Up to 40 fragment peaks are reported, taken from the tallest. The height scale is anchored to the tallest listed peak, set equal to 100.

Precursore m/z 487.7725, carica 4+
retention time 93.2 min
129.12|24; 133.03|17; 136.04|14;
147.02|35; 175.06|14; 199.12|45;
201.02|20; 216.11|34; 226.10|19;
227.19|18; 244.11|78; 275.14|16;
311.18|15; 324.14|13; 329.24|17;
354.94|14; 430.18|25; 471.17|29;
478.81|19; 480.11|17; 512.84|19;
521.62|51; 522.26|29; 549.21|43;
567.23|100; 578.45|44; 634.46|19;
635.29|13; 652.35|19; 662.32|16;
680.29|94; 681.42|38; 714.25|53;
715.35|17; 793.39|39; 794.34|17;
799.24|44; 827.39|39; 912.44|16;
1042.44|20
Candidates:
1. KGFFSLLLSQLFHGEPK (99%)
PTMs: none
Formula: C94H142N22O23
Error: -0.5 ppm
Cleavages seen: 9 of 16
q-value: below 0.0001
Neutral mass: 1947.061 Da
What each peak is:
129.12 → y1-H2O
147.02 → y1
216.11 → y4++
226.10 → y2-H2O
244.11 → y2
430.18 → y4
480.11 → b4
512.84 → y9-H2O++
521.62 → y9++
549.21 → b5-H2O or y5-H2O
567.23 → y5 or b5
578.45 → y10++
652.35 → a6
662.32 → b6-H2O
680.29 → b6
681.42 → b6 isotope
714.25 → y6
715.35 → y6 isotope
793.39 → b7
794.34 → b7 isotope
827.39 → y7
1042.44 → y9

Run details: Proteolytic enzyme: trypsin. Fragmentation by HCD; spectra measured on Orbitrap Fusion. Fragments were measured at unit resolution, so match them within 0.5 m/z.